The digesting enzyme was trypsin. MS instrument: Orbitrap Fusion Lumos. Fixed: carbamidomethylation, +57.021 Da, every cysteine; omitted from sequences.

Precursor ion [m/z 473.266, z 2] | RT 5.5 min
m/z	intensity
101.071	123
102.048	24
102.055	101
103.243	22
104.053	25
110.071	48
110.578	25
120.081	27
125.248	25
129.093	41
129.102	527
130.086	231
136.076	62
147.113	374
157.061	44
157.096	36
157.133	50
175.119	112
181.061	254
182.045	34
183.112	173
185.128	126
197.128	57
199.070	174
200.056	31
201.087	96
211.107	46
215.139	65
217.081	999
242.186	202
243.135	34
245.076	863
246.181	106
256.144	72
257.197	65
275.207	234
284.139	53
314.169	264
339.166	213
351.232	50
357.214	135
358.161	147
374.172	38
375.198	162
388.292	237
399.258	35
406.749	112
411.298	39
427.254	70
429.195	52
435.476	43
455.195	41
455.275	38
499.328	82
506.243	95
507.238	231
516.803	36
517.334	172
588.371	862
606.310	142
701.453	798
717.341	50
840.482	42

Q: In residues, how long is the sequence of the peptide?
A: Residue count: 8.

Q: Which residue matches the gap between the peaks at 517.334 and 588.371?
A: They sit 71.037 apart, and that matches alanine (A) (residue mass 71.037).

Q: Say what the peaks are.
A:
147.11,y1 +K
275.21,y2 +K
388.29,y3 +L
517.33,y4 +E
588.37,y5 +A
701.45,y6 +L
351.23,y6 2+
245.08,b2 +DE
358.16,b3 +L
429.20,b4 +A
129.10,y1-H2O
130.09,y1-NH3
257.20,y2-H2O
499.33,y4-H2O
406.75,y7-H2O 2+
217.08,a2
157.13,internal LA-CO
185.13,internal LA
201.09,internal AE
215.14,internal EL-CO
242.19,internal LK
243.14,internal EL
314.17,internal ELA
427.25,internal LAEL
102.06,imm. E

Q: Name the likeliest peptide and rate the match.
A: DELAELKK (0.99)

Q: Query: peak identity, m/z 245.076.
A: At m/z 245.076 the ion is b2, which denotes the first 2 residues (DE), charge 1+.

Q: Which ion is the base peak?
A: Peak m/z 217.081 -> a2: the first 2 residues (DE), charge 1+, minus CO.